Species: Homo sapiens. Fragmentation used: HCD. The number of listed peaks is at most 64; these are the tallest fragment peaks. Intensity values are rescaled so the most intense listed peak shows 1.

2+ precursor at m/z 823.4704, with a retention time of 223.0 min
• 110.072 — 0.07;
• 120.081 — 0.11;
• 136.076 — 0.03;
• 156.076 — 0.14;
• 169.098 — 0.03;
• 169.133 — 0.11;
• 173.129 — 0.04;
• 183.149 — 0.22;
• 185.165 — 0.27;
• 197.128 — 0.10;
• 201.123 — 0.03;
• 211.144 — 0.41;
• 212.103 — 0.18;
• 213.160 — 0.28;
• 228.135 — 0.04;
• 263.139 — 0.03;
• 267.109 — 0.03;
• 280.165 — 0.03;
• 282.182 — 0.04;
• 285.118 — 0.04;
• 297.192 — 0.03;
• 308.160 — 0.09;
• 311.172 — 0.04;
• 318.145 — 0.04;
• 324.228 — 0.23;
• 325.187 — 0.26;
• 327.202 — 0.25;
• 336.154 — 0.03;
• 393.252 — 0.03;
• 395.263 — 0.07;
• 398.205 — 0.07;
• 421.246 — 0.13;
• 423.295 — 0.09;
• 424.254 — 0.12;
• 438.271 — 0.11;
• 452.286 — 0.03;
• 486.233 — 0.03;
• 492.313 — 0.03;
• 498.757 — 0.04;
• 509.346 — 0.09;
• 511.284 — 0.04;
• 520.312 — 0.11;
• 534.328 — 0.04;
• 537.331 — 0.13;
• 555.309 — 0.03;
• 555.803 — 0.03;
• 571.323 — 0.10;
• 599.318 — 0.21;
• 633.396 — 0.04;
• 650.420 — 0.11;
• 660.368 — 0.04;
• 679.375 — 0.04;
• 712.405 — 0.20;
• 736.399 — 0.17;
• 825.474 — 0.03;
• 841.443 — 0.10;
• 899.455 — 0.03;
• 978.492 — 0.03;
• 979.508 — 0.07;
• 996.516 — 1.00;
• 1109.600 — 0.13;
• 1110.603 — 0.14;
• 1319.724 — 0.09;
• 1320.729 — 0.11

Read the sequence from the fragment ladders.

The precursor sits at m/z 823.4704 with charge 2+, so the neutral mass is 1644.926 Da.

Stepping through the y ions from the C-terminus, beginning from water plus a proton (19.018):
y1 156.076: +137.058 = H
y2 285.118: +129.042 = E
y3 398.205: +113.087 = L/I
y4 511.284: +113.079 = L/I
y6 679.375: +168.091 = a gap that may be A + P (this step gives no order)
y7 736.399: +57.024 = G
y8 899.455: +163.056 = Y
y9 996.516: +97.061 = P
y10 1109.600: +113.084 = L/I
y12 1319.724: +210.124 = a gap that may be L/I + P (this step gives no order)
Difference between MH+ and the last y ion: 326.21 = a gap that this step does not resolve

b ions read from the N-terminal end; the starting point is a proton (1.007):
b2 213.160: +212.153 = a gap that may be L/I + V (this step gives no order)
b3 327.202: +114.042 = N
b4 424.254: +97.052 = P
b5 537.331: +113.077 = L/I
b6 650.420: +113.089 = L/I

Putting the steps together: <gap 212.153>NPLLPYG<gap 168.091>LLEH. This is not a full sequence. Leu and Ile weigh the same, so both are written L.

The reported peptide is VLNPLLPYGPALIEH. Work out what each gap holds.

212.153 = VL (calculated 212.152)
168.091 = PA (calculated 168.090)
Whole peptide: calculated 1644.924 Da, measured 1644.926.

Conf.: confident, 99%
Marked peaks: {"156.076": "y1", "285.118": "y2", "398.205": "y3", "511.284": "y4", "679.375": "y6", "736.399": "y7", "899.455": "y8", "996.516": "y9", "498.757": "y9^2", "1109.600": "y10", "555.309": "y10^2", "1319.724": "y12", "660.368": "y12^2", "213.160": "b2", "327.202": "b3", "424.254": "b4", "537.331": "b5", "650.420": "b6", "267.109": "y2-H2O", "978.492": "y9-H2O", "520.312": "b5-NH3", "633.396": "b6-NH3", "185.165": "a2", "509.346": "a5", "169.098": "internal-PA", "183.149": "internal-PL-CO", "211.144": "internal-PL", "212.103": "internal-NP", "228.135": "internal-LN", "282.182": "internal-PAL", "318.145": "internal-PYG", "324.228": "internal-PLL", "325.187": "internal-LNP", "395.263": "internal-PALI", "438.271": "internal-LNPL", "486.233": "internal-PYGPA", "599.318": "internal-PYGPAL", "110.072": "imm H", "136.076": "imm Y", "1110.603": "y10+i", "1320.729": "y12+i"}